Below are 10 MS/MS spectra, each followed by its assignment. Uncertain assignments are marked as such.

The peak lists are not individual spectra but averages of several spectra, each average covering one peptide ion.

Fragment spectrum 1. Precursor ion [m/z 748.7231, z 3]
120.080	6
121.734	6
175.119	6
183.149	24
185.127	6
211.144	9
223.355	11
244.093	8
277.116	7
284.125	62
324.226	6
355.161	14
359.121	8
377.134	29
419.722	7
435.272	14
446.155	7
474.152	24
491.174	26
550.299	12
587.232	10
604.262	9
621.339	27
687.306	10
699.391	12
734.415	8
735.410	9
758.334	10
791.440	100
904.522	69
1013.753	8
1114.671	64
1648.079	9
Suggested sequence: [+100.0160]-FENITAAPADPILGLADLFR (confident)
Calculated mass: 2243.1474 Da; Source protein: Aspartate aminotransferase (aspC, P00509); Taxon: Escherichia coli
Annotation: {"120.080": "F immonium", "175.119": "y1", "183.149": "int(PI-CO)", "185.127": "int(LA)", "211.144": "int(PI)", "244.093": "int(EN)", "284.125": "int(PAD)", "324.226": "int(PIL)", "355.161": "int(APAD)", "359.121": "b2-H2O", "377.134": "b2", "435.272": "y3", "474.152": "b3-NH3", "491.174": "b3", "550.299": "y4", "587.232": "b4-NH3", "604.262": "b4", "621.339": "y5", "687.306": "b5-H2O", "699.391": "y13^2+", "734.415": "y6", "758.334": "b6-H2O", "791.440": "y7", "904.522": "y8", "1114.671": "y10"}

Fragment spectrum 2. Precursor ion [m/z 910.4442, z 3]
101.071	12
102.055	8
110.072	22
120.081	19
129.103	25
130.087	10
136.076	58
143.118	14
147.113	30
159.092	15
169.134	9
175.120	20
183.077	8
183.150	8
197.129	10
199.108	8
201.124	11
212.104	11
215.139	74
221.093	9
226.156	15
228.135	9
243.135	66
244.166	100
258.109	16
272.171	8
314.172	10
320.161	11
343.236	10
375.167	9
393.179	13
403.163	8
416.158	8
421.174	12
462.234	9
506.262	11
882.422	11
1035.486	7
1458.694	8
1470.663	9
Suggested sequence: IEAGYVAVGQNAVGTDLYQWDNVPK and a sodium ion in place of a proton (+21.982 Da), position not fixed by the fragments (possible)
Annotation: {"101.071": "Q immonium", "129.103": "y1-H2O", "130.087": "y1-NH3", "136.076": "Y immonium", "147.113": "y1", "159.092": "W immonium", "226.156": "y2-H2O", "228.135": "int(AVG)", "244.166": "y2", "320.161": "int(GYV)", "343.236": "y3", "375.167": "b4-H2O", "393.179": "b4", "416.158": "int(WDN)"}

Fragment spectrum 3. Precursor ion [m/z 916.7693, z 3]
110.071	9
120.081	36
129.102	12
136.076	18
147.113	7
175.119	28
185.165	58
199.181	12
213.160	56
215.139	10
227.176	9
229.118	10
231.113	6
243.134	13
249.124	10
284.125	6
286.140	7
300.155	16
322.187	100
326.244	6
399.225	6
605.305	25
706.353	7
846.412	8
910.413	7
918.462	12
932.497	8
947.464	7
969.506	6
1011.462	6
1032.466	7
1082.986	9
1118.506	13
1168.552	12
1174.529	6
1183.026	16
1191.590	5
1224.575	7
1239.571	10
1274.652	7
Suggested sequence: VLIESTSNQVNQFGGYTGM[+15.9949]TPADFR (probable)
Calculated mass: 2747.2861 Da
Annotation: {"120.081": "F immonium", "136.076": "Y immonium", "175.119": "y1", "185.165": "a2", "199.181": "int(LI-CO)", "213.160": "b2", "215.139": "int(IE-CO)", "227.176": "int(LI)", "243.134": "int(IE)", "284.125": "int(PAD)", "322.187": "y2", "326.244": "b3", "605.305": "y5", "706.353": "y6", "846.412": "y8-CH4SO", "910.413": "y8", "947.464": "y9-CH4SO", "1011.462": "y9", "1174.529": "y10", "1224.575": "y12-CH4SO"}

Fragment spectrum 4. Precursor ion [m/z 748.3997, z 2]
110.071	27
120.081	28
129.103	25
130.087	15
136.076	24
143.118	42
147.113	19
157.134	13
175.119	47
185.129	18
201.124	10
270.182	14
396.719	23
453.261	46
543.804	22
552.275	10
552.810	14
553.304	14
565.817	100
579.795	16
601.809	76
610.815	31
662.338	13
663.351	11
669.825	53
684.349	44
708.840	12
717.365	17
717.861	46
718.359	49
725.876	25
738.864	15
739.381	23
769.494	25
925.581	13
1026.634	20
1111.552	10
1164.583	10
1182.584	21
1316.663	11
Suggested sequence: VAVATIGAVLPGDFK with a potassium ion in place of a proton (+37.956 Da) (unlocalised) (possible) or KLGNAAADYFIANK (unlikely)
Different peptides fit this precursor.
Annotation for the first candidate: {"120.081": "F immonium", "129.103": "y1-H2O", "130.087": "y1-NH3", "143.118": "a2", "147.113": "y1", "270.182": "b3", "663.351": "y13^2+", "739.381": "precursor-H2O^2+"}

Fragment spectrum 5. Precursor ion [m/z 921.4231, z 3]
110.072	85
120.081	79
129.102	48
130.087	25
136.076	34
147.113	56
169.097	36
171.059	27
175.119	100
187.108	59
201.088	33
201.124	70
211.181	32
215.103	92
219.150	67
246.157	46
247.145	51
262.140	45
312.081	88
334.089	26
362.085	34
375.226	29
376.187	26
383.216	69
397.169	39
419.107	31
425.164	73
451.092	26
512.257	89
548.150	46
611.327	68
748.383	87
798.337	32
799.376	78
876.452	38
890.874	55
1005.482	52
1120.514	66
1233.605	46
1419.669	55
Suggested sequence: SGATRVDLDGNPC[+57.0215]GELDEQHVEHAR (probable)
Calculated mass: 2761.2474 Da
Annotation: {"110.072": "H immonium", "175.119": "y1", "246.157": "y2", "383.216": "y3", "512.257": "y4", "611.327": "y5", "748.383": "y6", "876.452": "y7", "1005.482": "y8", "1120.514": "y9", "1233.605": "y10", "1419.669": "y12"}

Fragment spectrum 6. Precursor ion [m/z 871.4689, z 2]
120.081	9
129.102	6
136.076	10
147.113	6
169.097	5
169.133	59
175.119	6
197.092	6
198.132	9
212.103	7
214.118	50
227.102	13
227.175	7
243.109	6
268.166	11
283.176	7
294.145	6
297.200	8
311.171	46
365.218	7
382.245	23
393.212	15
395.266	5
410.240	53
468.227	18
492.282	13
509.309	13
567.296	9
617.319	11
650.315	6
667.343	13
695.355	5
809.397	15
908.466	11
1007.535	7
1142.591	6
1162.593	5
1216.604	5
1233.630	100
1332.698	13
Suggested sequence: VNPVVPEVVNQVCFK[+71.0371] (confident)
Calculated mass: 1740.9233 Da; Source protein: Aspartate ammonia-lyase (aspA, P0AC38); Taxon: Escherichia coli
Annotation: {"120.081": "F immonium", "197.092": "b2-NH3", "212.103": "int(NP)", "214.118": "b2", "227.102": "int(PE)", "243.109": "int(NQ)", "283.176": "a3", "294.145": "b3-NH3", "311.171": "b3", "365.218": "y2", "382.245": "a4", "393.212": "b4-NH3", "410.240": "b4", "468.227": "y3", "492.282": "b5-NH3", "509.309": "b5", "567.296": "y4", "617.319": "y10^2+", "667.343": "int(PEVVNQ)", "695.355": "y5", "809.397": "y6", "908.466": "y7", "1007.535": "y8", "1216.604": "y10-NH3", "1233.630": "y10", "1332.698": "y11"}

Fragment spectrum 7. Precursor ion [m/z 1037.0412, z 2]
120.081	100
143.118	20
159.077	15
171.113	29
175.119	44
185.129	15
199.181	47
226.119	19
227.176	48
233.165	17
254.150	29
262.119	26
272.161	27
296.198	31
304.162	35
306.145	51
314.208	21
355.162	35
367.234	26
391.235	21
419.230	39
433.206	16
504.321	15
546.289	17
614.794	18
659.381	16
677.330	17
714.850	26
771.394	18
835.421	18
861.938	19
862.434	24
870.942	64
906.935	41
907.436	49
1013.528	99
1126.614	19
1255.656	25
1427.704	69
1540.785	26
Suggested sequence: ILSAF[+0.9840]IGDEIPQEILEER (confident)
Calculated mass: 2072.0678 Da; Source protein: Threonine synthase (thrC, P00934); Taxon: Escherichia coli
Annotation: {"120.081": "F immonium", "143.118": "int(IG-CO)", "159.077": "int(SA)", "171.113": "int(IG)", "175.119": "y1", "199.181": "a2", "226.119": "int(PQ)", "227.176": "b2", "254.150": "int(LSA-H2O)", "272.161": "int(LSA)", "296.198": "b3-H2O", "304.162": "y2", "314.208": "b3", "355.162": "int(PQE)", "367.234": "b4-H2O", "433.206": "y3", "546.289": "y4", "677.330": "y11-NH3^2+", "771.394": "y6-NH3", "1013.528": "y8", "1126.614": "y9", "1255.656": "y10", "1427.704": "y12", "1540.785": "y13"}

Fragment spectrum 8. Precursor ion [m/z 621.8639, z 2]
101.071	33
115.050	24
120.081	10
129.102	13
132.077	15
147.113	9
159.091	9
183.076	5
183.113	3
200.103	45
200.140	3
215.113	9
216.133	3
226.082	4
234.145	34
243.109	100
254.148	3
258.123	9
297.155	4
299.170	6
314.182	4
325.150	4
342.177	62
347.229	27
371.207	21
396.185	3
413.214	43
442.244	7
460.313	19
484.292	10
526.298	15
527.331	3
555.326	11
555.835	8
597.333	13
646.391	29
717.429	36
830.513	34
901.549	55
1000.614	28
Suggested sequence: [+43.0058]-AQVALAWLLSK (confident)
Calculated mass: 1241.7132 Da; Source protein: 1-deoxyxylulose-5-phosphate synthase YajO (yajO, P77735); Taxon: Escherichia coli
Annotation: {"101.071": "Q immonium", "115.050": "b1", "129.102": "y1-H2O", "147.113": "y1", "159.091": "W immonium", "215.113": "a2", "216.133": "y2-H2O", "226.082": "b2-NH3", "234.145": "y2", "243.109": "b2", "258.123": "int(AW)", "299.170": "int(QVA)", "314.182": "a3", "325.150": "b3-NH3", "342.177": "b3", "347.229": "y3", "371.207": "int(LAW)", "396.185": "b4-NH3", "413.214": "b4", "442.244": "int(ALAW)", "460.313": "y4", "484.292": "int(LAWL)", "526.298": "b5", "555.835": "y10-H2O^2+", "597.333": "b6", "646.391": "y5", "717.429": "y6", "830.513": "y7", "901.549": "y8", "1000.614": "y9"}

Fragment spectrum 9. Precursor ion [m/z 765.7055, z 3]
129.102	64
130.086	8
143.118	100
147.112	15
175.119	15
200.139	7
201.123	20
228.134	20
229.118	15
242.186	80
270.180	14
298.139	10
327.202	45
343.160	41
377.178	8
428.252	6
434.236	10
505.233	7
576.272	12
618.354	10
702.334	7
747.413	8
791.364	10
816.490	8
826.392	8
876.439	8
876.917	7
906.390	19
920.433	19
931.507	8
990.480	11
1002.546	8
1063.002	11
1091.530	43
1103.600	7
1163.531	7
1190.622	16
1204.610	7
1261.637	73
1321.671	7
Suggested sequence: [+57.0215]-IGDISTSNEMSTADAKEDLIK (confident)
Calculated mass: 2294.0948 Da; Source protein: Uncharacterized protein YahO (yahO, P75694); Taxon: Escherichia coli
Annotation: {"129.102": "y1-H2O", "130.086": "y1-NH3", "143.118": "a1", "147.112": "y1", "200.139": "a2", "228.134": "b2", "242.186": "y2-H2O", "343.160": "b3", "826.392": "y15^2+", "876.917": "y16^2+", "920.433": "y17^2+", "931.507": "y8", "1002.546": "y9", "1063.002": "y20^2+", "1103.600": "y10", "1190.622": "y11", "1321.671": "y12"}

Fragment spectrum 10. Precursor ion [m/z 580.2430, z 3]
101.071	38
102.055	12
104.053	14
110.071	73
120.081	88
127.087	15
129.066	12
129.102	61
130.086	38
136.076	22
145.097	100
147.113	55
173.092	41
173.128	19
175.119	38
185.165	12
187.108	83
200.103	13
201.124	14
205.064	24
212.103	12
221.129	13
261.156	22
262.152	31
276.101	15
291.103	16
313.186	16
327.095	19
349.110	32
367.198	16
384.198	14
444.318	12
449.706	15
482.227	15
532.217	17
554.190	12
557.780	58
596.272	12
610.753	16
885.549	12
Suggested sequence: TAAQDGDMIFFGADNK with a potassium ion in place of a proton (+37.956 Da) (unlocalised) (possible)
Annotation: {"101.071": "Q immonium", "104.053": "M immonium", "120.081": "F immonium", "129.102": "y1-H2O", "130.086": "y1-NH3", "145.097": "a2", "147.113": "y1", "173.092": "b2", "261.156": "y2"}

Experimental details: Source species: Escherichia coli. For these spectra the fragmentation method was HCD.